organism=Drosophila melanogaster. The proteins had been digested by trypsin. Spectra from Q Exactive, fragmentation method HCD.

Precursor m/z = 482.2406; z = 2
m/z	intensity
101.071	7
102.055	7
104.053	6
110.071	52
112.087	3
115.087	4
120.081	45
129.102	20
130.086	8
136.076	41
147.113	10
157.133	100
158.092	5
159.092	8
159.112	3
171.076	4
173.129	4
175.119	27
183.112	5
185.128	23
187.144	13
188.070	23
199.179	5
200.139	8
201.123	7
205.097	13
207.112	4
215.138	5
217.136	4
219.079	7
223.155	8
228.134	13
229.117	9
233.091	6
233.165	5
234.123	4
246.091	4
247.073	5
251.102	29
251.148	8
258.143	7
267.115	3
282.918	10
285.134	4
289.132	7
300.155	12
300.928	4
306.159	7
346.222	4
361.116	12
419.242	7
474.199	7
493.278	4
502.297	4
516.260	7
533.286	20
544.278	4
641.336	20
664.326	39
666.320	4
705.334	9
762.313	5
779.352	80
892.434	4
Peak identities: 104.053 is imm. M, 112.087 is imm. R-NH3, 157.133 is a_2, 158.092 is y_1-NH3, 175.119 is y_1, 185.128 is b_2, 200.139 is internal NL-CO, 201.123 is internal LD-CO, 219.079 is internal DM-CO, 228.134 is internal NL, 229.117 is internal LD, 246.091 is internal MN, 247.073 is internal DM, 289.132 is y_2-NH3, 300.155 is b_3, 306.159 is y_2, 361.116 is internal DMN, 419.242 is y_3, 474.199 is internal LDMN, 516.260 is y_4-NH3, 533.286 is y_4, 664.326 is y_5, 779.352 is y_6, 892.434 is y_7
Interpretation: ALDMNLMR
ID confidence: 99%
Close rivals: none in contention
Modifications: none
Elemental formula: C39H70N12O12S2
Theoretical neutral mass: 962.4678 Da
Matched intensity: 49%
Bonds covered: 7 of 7
Measured neutral mass: 962.467 Da
Residues the ladder does not order: none